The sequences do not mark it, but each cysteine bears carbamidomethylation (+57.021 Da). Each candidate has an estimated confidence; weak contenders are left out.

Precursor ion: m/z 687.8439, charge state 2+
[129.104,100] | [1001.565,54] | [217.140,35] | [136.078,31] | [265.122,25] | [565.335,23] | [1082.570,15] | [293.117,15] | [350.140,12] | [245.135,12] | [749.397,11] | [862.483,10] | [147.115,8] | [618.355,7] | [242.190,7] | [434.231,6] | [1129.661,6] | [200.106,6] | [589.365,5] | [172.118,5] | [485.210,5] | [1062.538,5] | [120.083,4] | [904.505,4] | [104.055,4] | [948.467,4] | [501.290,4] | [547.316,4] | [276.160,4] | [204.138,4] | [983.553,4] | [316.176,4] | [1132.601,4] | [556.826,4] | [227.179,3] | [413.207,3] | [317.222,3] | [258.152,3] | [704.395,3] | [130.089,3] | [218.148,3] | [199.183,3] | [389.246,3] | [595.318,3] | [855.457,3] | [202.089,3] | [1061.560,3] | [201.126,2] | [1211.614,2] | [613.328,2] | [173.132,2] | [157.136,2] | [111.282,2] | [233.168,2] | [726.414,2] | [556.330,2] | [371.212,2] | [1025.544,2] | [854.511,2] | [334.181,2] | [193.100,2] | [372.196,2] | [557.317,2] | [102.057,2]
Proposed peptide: YEGYLMALSEAK (secure, 99%)
Elemental formula: C62H95N13O20S; Mass error: +14.2 ppm; Intensity explained: 51%; Bonds covered: 9 of 11; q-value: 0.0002; Protein's organism: Brochothrix thermosphacta; Measured neutral mass: 1373.673 Da; Order not fixed by the main ion series: S9-A11
Ions assigned:
  102.06 imm E
  104.06 imm M
  129.10 y1-H2O
  130.09 y1-NH3
  136.08 imm Y
  147.12 y1
  201.13 y2-NH3
  265.12 a2
  293.12 b2
  316.18 internal-LMA
  334.18 internal-GYL
  350.14 b3
  434.23 y4
  547.32 y5
  618.36 y6
  749.40 y7
  862.48 y8
  1025.54 y9
  1082.57 y10
  1211.61 y11
Probably co-isolated: MIKPSIDSLLEK [z=2] - b2 245.14, y2 276.16, y3 389.25, b5 557.32, y5 589.37, y6 704.40, y8 904.51, y9 1001.57, y10 1129.66

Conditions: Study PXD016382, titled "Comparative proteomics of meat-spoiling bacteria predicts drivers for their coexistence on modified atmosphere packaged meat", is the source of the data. Proteins were proteolysed with trypsin. Instrument: Q Exactive HF-X (fragmentation by HCD).